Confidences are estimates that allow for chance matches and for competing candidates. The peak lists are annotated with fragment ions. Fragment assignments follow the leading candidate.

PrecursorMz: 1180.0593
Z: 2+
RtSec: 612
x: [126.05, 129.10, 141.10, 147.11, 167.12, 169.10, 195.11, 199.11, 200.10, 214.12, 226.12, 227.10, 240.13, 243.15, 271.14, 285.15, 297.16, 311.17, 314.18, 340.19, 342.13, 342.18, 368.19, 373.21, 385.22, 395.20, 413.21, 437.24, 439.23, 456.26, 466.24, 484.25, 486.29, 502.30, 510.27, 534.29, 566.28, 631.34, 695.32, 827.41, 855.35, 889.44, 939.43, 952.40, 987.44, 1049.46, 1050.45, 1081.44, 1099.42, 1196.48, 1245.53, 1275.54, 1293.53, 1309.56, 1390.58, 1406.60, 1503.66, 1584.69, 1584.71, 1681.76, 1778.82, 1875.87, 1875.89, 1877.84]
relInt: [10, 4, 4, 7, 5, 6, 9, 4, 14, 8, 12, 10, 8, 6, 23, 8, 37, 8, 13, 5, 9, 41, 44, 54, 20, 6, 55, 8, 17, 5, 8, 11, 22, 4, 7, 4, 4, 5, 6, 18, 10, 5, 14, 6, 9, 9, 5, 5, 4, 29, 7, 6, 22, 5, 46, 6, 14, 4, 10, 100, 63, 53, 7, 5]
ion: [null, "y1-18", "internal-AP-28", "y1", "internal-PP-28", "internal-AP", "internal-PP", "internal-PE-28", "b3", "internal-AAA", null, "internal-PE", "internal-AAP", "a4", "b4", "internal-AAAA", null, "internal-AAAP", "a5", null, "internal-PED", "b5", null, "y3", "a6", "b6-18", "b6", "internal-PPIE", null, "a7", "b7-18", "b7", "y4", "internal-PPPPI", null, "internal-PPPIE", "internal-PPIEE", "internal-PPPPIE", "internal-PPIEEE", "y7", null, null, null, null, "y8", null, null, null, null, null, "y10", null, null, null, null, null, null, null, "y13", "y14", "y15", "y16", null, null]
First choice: GAAAAAAPPPPIEEEC[Carbamidomethyl]PEDLPEK
P(correct): 99%
Calculated monoisotopic mass: 2358.1049 Da; Intensity explained: 66%; Order not fixed by the main ion series: G1-A3, P11-E13, P17-D19, P21-E22

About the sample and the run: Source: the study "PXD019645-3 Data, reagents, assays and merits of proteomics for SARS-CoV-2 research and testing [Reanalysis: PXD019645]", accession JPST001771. Digested with trypsin. The instrument used was Orbitrap Fusion Lumos.